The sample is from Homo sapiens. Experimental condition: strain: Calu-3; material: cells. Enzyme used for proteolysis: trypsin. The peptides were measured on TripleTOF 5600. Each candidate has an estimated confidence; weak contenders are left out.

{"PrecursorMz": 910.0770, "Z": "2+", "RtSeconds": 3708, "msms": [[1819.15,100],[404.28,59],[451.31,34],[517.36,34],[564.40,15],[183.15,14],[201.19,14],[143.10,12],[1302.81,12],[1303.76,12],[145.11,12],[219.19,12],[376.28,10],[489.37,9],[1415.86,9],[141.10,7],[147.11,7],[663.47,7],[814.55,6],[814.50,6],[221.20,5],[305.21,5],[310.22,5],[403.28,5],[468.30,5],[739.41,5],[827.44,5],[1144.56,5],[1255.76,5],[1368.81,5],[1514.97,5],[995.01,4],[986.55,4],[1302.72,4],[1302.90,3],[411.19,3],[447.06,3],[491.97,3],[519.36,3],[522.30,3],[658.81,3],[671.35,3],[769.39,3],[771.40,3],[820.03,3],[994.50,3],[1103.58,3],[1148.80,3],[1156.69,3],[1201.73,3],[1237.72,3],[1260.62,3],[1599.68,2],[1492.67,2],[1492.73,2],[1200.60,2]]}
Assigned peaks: 376.28 = a1 | 404.28 = b1 | 489.37 = a2 | 517.36 = b2 | 564.40 = y2 | 663.47 = y3 | 1156.69 = b8 | 1255.76 = b9 | 1819.15 = precursor
Assignment: [+304.2054]-VLPSIVNEVLK[+304.2054] (very strong)
Backbone bonds with an ion: 4 of 10
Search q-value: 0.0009
Organism: Homo sapiens
Order not shown by the fragments: P3-E8, L10-K11